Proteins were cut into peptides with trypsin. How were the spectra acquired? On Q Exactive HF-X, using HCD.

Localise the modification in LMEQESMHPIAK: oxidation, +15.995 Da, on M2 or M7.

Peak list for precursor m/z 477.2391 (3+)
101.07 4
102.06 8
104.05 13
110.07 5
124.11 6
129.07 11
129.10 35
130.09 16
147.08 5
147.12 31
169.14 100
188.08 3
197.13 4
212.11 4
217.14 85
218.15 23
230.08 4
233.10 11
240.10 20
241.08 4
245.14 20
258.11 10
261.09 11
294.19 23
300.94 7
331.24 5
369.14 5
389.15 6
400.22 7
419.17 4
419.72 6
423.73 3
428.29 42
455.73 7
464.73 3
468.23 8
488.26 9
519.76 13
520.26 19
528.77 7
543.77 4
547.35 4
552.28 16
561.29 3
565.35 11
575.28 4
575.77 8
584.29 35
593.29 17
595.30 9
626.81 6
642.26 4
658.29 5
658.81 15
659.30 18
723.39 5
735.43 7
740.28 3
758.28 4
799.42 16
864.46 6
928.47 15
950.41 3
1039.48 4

Evidence: b(2) at 245.14, y(10)²⁺ at 593.29 and y(7) at 799.42. Fits M7. Does not fit M2. Site = M7; peptide = LMEQESM(ox)HPIAK.

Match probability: 0.99
Fragment assignments: a(2) at 217.14, y(4) at 428.29, y(10)-H2O²⁺ at 584.29, y(1)-H2O at 129.10, y(1) at 147.12, y(2) at 218.15, b(2) at 245.14, int EQ-H2O at 240.10, y(9)-NH3²⁺ at 520.26, y(10)²⁺ at 593.29, y(1)-NH3 at 130.09, y(7) at 799.42, y(8) at 928.47, y(11)²⁺ at 658.81, imm(M) at 104.05, y(9)-H2O²⁺ at 519.76, int ME at 261.09, int ME-CO at 233.10, y(5) at 565.35, int EQ at 258.11, imm(E) at 102.06, y(7)-CH4SO at 735.43, y(7)²⁺ at 400.22, y(9)²⁺ at 528.77, y(8)-H2O²⁺ at 455.73, y(8)-CH4SO at 864.46, y(11)-CH4SO²⁺ at 626.81, int MEQ at 389.15, imm(H) at 110.07, y(3) at 331.24, imm(Q) at 101.07, y(8)²⁺ at 464.73, y(10)-CH4SO²⁺ at 561.29